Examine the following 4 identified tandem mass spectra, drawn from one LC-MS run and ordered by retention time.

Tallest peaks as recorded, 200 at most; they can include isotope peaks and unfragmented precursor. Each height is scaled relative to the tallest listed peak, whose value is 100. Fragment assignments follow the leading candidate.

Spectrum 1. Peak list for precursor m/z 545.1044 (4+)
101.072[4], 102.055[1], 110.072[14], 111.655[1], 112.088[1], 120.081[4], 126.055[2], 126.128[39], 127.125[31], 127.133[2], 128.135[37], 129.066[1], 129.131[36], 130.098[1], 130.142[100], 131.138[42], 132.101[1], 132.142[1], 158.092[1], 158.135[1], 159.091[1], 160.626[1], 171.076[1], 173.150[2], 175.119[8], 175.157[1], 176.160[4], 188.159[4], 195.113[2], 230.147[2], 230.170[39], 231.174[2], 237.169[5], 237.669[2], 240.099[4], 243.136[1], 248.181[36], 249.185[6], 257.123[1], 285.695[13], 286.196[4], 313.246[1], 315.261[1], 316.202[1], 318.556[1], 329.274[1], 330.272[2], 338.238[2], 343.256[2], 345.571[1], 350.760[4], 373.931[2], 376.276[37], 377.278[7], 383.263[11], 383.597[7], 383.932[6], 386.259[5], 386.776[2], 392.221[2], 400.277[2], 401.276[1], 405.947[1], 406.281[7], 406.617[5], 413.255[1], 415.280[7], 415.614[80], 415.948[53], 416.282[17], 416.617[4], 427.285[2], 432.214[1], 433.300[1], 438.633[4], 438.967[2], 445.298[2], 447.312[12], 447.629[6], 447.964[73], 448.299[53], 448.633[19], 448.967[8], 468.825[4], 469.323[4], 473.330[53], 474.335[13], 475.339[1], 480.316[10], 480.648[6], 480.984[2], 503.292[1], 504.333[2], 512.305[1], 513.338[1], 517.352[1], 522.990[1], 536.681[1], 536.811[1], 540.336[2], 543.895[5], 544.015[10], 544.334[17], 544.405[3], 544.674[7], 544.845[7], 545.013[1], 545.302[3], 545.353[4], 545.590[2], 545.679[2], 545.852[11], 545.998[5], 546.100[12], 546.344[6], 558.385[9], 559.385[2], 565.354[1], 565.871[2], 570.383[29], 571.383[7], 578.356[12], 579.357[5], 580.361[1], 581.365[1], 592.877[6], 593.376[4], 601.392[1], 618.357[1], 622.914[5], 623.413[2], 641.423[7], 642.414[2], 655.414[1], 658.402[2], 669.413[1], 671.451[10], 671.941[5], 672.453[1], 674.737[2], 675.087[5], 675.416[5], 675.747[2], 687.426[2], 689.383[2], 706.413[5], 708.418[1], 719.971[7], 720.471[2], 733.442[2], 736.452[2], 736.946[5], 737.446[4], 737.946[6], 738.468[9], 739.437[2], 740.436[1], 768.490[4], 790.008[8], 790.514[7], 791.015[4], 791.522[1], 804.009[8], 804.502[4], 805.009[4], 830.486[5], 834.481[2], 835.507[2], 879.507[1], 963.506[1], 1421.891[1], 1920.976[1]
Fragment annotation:
  376.276 y_1 +K[+229.1629]
  473.330 y_2 +P
  237.169 y_2++
  570.383 y_3 +P
  285.695 y_3++
  641.423 y_4 +A
  738.468 y_5 +P
  343.256 b_1 +[+229.1629]-L
  350.760 b_2++ +K[+229.1629]
  318.556 b_4+++ +PR
  383.263 b_6+++ +PP
  622.914 b_7++ +P
  415.614 b_7+++
  671.451 b_8++ +P
  447.964 b_8+++
  719.971 b_9++ +P
  480.316 b_9+++
  768.490 b_10++ +P
  804.009 b_11++ +A
  623.413 y_4-H2O
  468.825 b_4-NH3++
  517.352 b_5-NH3++
  565.871 b_6-NH3++
  1421.891 b_9-NH3
  315.261 a_1
  195.113 internal PP
  112.088 imm(R-NH3)
  230.170 tag ion
  126.128 tag reporter
  127.125 tag reporter
  127.133 tag reporter
  128.135 tag reporter
  129.131 tag reporter
  130.142 tag reporter
  131.138 tag reporter
  132.142 tag reporter isotope
  231.174 tag ion isotope
  237.669 y_2++ isotope
  286.196 y_3++ isotope
  377.278 y_1 isotope
  383.597 b_6+++ isotope
  383.932 b_6+++ 2nd isotope
  415.948 b_7+++ isotope
  416.282 b_7+++ 2nd isotope
  416.617 b_7+++ 3rd isotope
  448.299 b_8+++ isotope
  448.633 b_8+++ 2nd isotope
  448.967 b_8+++ 3rd isotope
  469.323 b_4-NH3++ isotope
  474.335 y_2 isotope
  475.339 y_2 2nd isotope
  480.648 b_9+++ isotope
  480.984 b_9+++ 2nd isotope
  571.383 y_3 isotope
  720.471 b_9++ isotope
First choice: [+229.1629]-LK[+229.1629]PRPPPPPPAPPK[+229.1629] selected as M+1
Assignment confidence: 99%
PTMs: a TMT 6/10/11-plex tag on the N-terminus, a TMT 6/10/11-plex tag on K2 and a TMT 6/10/11-plex tag on K14
Organism: Homo sapiens
Order taken from the database: P3-R4

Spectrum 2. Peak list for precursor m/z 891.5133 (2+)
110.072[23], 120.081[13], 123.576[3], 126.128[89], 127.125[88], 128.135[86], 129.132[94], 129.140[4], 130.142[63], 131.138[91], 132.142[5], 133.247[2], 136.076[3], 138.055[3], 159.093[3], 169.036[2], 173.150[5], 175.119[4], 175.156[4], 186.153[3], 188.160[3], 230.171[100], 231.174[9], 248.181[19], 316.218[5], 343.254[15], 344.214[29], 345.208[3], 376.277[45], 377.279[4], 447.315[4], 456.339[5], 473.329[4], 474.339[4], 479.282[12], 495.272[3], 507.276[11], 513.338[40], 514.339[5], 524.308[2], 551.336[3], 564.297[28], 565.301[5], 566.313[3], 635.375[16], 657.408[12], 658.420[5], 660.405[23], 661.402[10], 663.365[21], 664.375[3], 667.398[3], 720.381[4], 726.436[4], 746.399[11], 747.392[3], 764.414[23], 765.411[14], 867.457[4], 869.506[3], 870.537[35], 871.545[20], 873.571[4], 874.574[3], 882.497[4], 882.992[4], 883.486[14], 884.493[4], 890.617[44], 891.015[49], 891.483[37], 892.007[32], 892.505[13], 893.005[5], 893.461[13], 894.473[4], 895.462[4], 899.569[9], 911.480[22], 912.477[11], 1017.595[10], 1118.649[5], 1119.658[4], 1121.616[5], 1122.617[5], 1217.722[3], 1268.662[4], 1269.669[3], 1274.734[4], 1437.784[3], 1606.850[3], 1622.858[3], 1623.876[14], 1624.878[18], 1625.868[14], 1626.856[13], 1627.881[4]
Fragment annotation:
  376.277 y_1 +K[+229.1629]
  513.338 y_2 +H
  660.405 y_3 +F
  870.537 y_5 +PI
  1017.595 y_6 +F
  1118.649 y_7 +T
  1217.722 y_8 +V
  1274.734 y_9 +G
  1437.784 y_10 +Y
  344.214 b_1 +[+229.1629]-N
  507.276 b_2 +Y
  564.297 b_3 +G
  663.365 b_4 +V
  764.414 b_5 +T
  911.480 b_6 +F
  1121.616 b_8 +PI
  746.399 b_5-H2O
  747.392 b_5-NH3
  893.461 b_6-H2O
  316.218 a_1
  479.282 a_2
  635.375 a_4
  883.486 a_6
  882.497 prec-NH3++
  891.015 prec++
  495.272 internal PIFH
  110.072 imm(H)
  120.081 imm(F)
  136.076 imm(Y)
  230.171 tag ion
  126.128 tag reporter
  127.125 tag reporter
  128.135 tag reporter
  129.132 tag reporter
  129.140 tag reporter
  130.142 tag reporter
  131.138 tag reporter
  132.142 tag reporter isotope
  231.174 tag ion isotope
  377.279 y_1 isotope
  514.339 y_2 isotope
  565.301 b_3 isotope
  661.402 y_3 isotope
  664.375 b_4 isotope
  765.411 b_5 isotope
  871.545 y_5 isotope
  882.992 prec-NH3++ isotope
  884.493 a_6 isotope
  894.473 b_6-H2O isotope
  912.477 b_6 isotope
  1119.658 y_7 isotope
  1122.617 b_8 isotope
First choice: [+229.1629]-NYGVTFPIFHK[+229.1629] selected as M+1
Assignment confidence: 99%
PTMs: a TMT 6/10/11-plex tag on the N-terminus and a TMT 6/10/11-plex tag on K11
Organism: Homo sapiens
Order taken from the database: P7-I8

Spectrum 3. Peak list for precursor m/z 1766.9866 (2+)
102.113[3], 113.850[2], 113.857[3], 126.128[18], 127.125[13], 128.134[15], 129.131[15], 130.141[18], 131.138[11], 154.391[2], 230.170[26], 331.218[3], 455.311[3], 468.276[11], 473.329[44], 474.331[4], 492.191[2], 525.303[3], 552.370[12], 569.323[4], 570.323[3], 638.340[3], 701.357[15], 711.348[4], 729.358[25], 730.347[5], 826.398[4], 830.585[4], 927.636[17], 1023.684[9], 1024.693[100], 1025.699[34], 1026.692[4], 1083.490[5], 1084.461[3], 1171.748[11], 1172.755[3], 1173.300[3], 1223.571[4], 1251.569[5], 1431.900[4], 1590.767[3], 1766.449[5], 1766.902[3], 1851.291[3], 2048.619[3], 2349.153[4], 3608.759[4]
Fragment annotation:
  473.329 y_2 +PK[+229.1629]
  830.585 y_3 +K[+229.1629]
  927.636 y_4 +P
  1024.693 y_5 +P
  1171.748 y_6 +F
  1431.900 y_8 +FL
  331.218 b_1 +[+229.1629]-T
  468.276 b_2 +H
  569.323 b_3 +T
  729.358 b_4 +C[+57.0215]
  826.398 b_5 +P
  1083.490 b_7 +PC[+57.0215]
  1251.569 b_9 +PA
  1590.767 b_12 +PEL
  711.348 b_4-H2O
  701.357 a_4
  552.370 internal PPK[+229.1629]
  230.170 tag ion
  126.128 tag reporter
  127.125 tag reporter
  128.134 tag reporter
  129.131 tag reporter
  130.141 tag reporter
  131.138 tag reporter
  474.331 y_2 isotope
  570.323 b_3 isotope
  1025.699 y_5 isotope
  1172.755 y_6 isotope
First choice: [+229.1629]-THTC[+57.0215]PPC[+57.0215]PAPELLGGPSVFLFPPK[+229.1629]PK[+229.1629] selected as M+1
Assignment confidence: 99%
PTMs: a TMT 6/10/11-plex tag on the N-terminus, carbamidomethylation on C4, carbamidomethylation on C7, a TMT 6/10/11-plex tag on K24 and a TMT 6/10/11-plex tag on K26
Order taken from the database: P6-C7, P8-A9, P10-L12, L13-V18, F19-L20, P25-K26

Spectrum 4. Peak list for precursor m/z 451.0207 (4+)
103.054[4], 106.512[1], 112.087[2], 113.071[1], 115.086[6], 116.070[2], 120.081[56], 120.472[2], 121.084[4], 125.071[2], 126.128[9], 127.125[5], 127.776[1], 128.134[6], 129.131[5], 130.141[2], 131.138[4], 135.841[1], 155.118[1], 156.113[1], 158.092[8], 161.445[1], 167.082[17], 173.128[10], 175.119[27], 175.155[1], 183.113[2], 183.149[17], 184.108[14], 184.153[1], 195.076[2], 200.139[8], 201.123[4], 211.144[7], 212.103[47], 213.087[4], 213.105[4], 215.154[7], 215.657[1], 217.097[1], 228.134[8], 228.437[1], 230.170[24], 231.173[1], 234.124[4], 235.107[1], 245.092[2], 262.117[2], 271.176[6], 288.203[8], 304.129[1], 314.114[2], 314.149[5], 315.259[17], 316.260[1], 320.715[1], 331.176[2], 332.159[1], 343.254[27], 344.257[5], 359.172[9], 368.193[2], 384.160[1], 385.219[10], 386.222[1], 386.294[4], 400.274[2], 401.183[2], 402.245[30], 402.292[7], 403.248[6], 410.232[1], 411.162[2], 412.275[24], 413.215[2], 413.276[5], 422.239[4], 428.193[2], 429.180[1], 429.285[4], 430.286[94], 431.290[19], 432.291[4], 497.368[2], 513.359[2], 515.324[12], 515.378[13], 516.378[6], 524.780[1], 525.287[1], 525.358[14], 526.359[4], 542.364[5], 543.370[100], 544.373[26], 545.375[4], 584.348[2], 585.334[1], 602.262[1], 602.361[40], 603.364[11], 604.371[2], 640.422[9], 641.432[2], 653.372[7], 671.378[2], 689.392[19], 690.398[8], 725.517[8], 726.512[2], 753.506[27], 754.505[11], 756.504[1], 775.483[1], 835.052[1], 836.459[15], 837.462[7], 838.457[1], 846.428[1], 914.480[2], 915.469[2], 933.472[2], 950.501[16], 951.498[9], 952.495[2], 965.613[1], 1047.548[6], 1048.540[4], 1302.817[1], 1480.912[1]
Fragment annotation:
  175.119 y_1 +R
  288.203 y_2 +L
  402.245 y_3 +N
  515.324 y_4 +L
  602.361 y_5 +S
  689.392 y_6 +S
  836.459 y_7 +F
  950.501 y_8 +N
  1047.548 y_9 +P
  343.254 b_1 +[+229.1629]-I
  430.286 b_2 +S
  543.370 b_3 +L
  640.422 b_4 +P
  753.506 b_5 +L
  158.092 y_1-NH3
  271.176 y_2-NH3
  385.219 y_3-NH3
  584.348 y_5-H2O
  585.334 y_5-NH3
  671.378 y_6-H2O
  933.472 y_8-NH3
  412.275 b_2-H2O
  525.358 b_3-H2O
  315.259 a_1
  402.292 a_2
  515.378 a_3
  173.128 internal SL-CO
  183.113 internal SL-H2O
  183.149 internal LP-CO
  184.108 internal PN-CO
  200.139 internal LN-CO
  201.123 internal SL
  211.144 internal LP
  212.103 internal PN
  217.097 internal FS-H2O
  228.134 internal LN
  234.124 internal NF-CO
  235.107 internal FS
  262.117 internal NF
  359.172 internal PNF
  422.239 internal PLPN
  112.087 imm(R-NH3)
  120.081 imm(F)
  230.170 tag ion
  126.128 tag reporter
  127.125 tag reporter
  128.134 tag reporter
  129.131 tag reporter
  130.141 tag reporter
  131.138 tag reporter
  121.084 imm(F) isotope
  184.153 internal LP-CO isotope
  213.105 internal PN isotope
  231.173 tag ion isotope
  316.260 a_1 isotope
  344.257 b_1 isotope
  386.222 y_3-NH3 isotope
  403.248 y_3 isotope
  413.276 b_2-H2O isotope
  431.290 b_2 isotope
  432.291 b_2 2nd isotope
  516.378 a_3 isotope
  526.359 b_3-H2O isotope
  544.373 b_3 isotope
  545.375 b_3 2nd isotope
  603.364 y_5 isotope
  604.371 y_5 2nd isotope
  641.432 b_4 isotope
  690.398 y_6 isotope
  754.505 b_5 isotope
  837.462 y_7 isotope
  951.498 y_8 isotope
  952.495 y_8 2nd isotope
First choice: [+229.1629]-ISLPLPNFSSLNLR selected as M+1
Assignment confidence: 99%
PTMs: a TMT 6/10/11-plex tag on the N-terminus
Organism: Homo sapiens
Order taken from the database: none

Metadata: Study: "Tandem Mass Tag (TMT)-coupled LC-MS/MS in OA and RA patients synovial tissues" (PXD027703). In terms of species, the sample is from Homo sapiens. The sample: run type: fraction series; material: synovial tissue; mixed groups: rheumatoid arthritis pools and osteoarthritis pools; extract: high pH reversed-phase peptide fraction. The sample was digested using trypsin. For these measurements the instrument was Q Exactive and fragmentation was done by HCD.